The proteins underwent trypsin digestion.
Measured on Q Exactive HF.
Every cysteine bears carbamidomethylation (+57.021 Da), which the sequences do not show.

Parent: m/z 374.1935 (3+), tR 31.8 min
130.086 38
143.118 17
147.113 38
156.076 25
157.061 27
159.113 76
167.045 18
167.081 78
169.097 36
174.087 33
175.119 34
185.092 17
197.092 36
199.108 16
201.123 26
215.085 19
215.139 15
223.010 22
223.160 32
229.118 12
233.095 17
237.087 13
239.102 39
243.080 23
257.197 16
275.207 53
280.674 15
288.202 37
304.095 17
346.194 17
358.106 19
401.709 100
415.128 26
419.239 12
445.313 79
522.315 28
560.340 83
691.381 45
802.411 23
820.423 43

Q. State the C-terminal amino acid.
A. Lysine [K].

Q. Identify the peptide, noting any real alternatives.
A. NSVEMDGLKK
Match confidence: 0.99

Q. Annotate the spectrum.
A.
- y1-NH3, 130.09
- y1, 147.11
- a2, 174.09
- int. VE-CO, 201.12
- y4++, 223.16
- int. VE, 229.12
- y2-H2O, 257.20
- y2, 275.21
- y5++, 280.67
- int. MDG, 304.10
- y6++, 346.19
- y7-H2O++, 401.71
- y4, 445.31
- y5, 560.34
- y6, 691.38
- y7-H2O, 802.41
- y7, 820.42

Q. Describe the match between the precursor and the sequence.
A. Expected m/z 374.1937; deviation -0.7 ppm.

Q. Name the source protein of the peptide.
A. Xaa-Pro aminopeptidase (KK1_013029, A0A151TI69), residues 323 to 332.